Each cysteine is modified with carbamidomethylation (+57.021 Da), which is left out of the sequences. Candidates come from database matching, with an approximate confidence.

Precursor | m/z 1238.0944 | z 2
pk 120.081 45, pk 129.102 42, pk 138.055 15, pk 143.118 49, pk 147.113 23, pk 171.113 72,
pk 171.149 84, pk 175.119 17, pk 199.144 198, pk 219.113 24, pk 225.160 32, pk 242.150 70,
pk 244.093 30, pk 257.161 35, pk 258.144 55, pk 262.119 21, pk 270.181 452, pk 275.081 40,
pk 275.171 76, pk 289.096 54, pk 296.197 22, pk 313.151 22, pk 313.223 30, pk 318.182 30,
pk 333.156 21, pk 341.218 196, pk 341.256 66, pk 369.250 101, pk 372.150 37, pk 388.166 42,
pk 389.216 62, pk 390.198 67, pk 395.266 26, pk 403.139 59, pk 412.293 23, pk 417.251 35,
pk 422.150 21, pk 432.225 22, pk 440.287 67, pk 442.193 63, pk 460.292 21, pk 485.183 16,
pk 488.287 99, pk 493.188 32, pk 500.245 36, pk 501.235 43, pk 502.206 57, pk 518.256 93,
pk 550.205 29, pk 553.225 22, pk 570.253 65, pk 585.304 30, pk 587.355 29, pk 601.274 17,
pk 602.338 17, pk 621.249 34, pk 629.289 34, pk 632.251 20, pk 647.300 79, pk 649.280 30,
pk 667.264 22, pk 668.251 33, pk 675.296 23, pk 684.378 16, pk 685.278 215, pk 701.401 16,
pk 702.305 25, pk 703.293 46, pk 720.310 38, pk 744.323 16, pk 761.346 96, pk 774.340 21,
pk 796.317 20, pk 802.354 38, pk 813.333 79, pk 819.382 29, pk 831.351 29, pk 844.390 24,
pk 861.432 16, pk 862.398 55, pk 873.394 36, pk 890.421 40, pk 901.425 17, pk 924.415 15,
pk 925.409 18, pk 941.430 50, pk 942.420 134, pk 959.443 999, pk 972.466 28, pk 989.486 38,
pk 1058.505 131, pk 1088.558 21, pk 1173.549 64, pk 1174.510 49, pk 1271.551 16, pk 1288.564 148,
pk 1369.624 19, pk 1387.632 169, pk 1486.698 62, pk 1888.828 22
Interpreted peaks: y1 +K at 147.113; y2 +Q at 275.171; y3 +D at 390.198; y4 +Q at 518.256; y5 +E at 647.300; y6 +N at 761.346; y7 +T at 862.398; y8 +P at 959.443; y9 +V at 1058.505; y10 +D at 1173.549; y11 +D at 1288.564; y12 +V at 1387.632; y13 +V at 1486.698; y16 +NCQ at 1888.828; b2 +VV at 199.144; b3 +A at 270.181; b4 +V at 369.250; b5 +A at 440.287; b6 +F at 587.355; b7 +N at 701.401; b8 +C at 861.432; b9 +Q at 989.486; b10 +V at 1088.558; y1-H2O at 129.102; y2-H2O at 257.161; y2-NH3 at 258.144; y4-H2O at 500.245; y4-NH3 at 501.235; y5-H2O at 629.289; y6-NH3 at 744.323; y8-H2O at 941.430; y8-NH3 at 942.420; y11-NH3 at 1271.551; y12-H2O at 1369.624; b7-NH3 at 684.378; b9-NH3 at 972.466; a2 at 171.149; a4 at 341.256; a5 at 412.293; internal VA-CO at 143.118; internal VA at 171.113; internal AF at 219.113; internal AVA at 242.150; internal NE at 244.093; internal FN at 262.119; internal NC at 275.081; internal CQ at 289.096; internal PTN at 313.151; internal VAF at 318.182; internal AFN at 333.156; internal VAVA at 341.218; internal NEQ at 372.150; internal CQV at 388.166; internal AVAF at 389.216; internal NCQ at 403.139; internal FNC at 422.150; internal VAFN at 432.225; internal PTNE at 442.193; internal AFNC at 493.188; internal NCQV at 502.206; internal FNCQ at 550.205; internal PTNEQ at 570.253; internal PTNEQD at 685.278; Imm-F at 120.081
Best match: VVAVAFNCQVVDDVPTNEQDQK
Estimated confidence: firm
Also possible: none in contention
Chemical formula: C105H167N29O38S
Error: -0.2 ppm
Bond coverage: 20 of 21
Observed mass: 2474.174 Da
Stretches of unproven order: none

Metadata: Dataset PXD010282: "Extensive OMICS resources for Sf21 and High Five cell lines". The study's record names Spodoptera frugiperda and Trichoplusia ni. Sample details: strain: Sf21; material: cells; extract: tryptic peptides, high pH reversed-phase prefractionated; method: MaxQuant Andromeda peak list, HCD FTMS. The digestion used trypsin. Fragment peaks have been charge-reduced to 1+ wherever their charge could be determined.